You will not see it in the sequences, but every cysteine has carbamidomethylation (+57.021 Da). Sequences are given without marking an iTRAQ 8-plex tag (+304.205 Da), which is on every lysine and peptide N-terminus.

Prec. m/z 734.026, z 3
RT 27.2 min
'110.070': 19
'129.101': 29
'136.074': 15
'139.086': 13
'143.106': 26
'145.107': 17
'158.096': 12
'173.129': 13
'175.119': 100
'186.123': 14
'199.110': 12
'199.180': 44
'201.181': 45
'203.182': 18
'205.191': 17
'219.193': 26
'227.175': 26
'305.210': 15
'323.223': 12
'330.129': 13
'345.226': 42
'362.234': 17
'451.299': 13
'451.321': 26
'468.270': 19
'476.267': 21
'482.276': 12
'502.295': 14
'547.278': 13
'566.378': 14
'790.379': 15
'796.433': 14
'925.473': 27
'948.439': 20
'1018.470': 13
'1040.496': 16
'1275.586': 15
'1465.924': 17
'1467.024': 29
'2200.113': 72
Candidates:
- GNTPESNRDEFFVIDR | 90%
Modified residues: only the fixed ones
Bond coverage: 6 of 15
Protein match: FAT atypical cadherin 1 (FAT1, A0ABI7X635)
Protein positions: 2738-2753
Species: Felis catus
Observed mass: 2199.056 Da
Residues whose order the peaks leave open: N2-R8, V13-D15
Assigned peaks: 175.12 is y1+, 305.21 is tag ion, 362.23 is b1+, 502.30 is y4+, 796.43 is y6+, 925.47 is y7+, 1040.50 is y8+

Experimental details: The origin of the sample is Felis catus. Recorded for this sample: time: 7 days post-infection. The digestion used trypsin. Acquisition was done on TripleTOF 5600.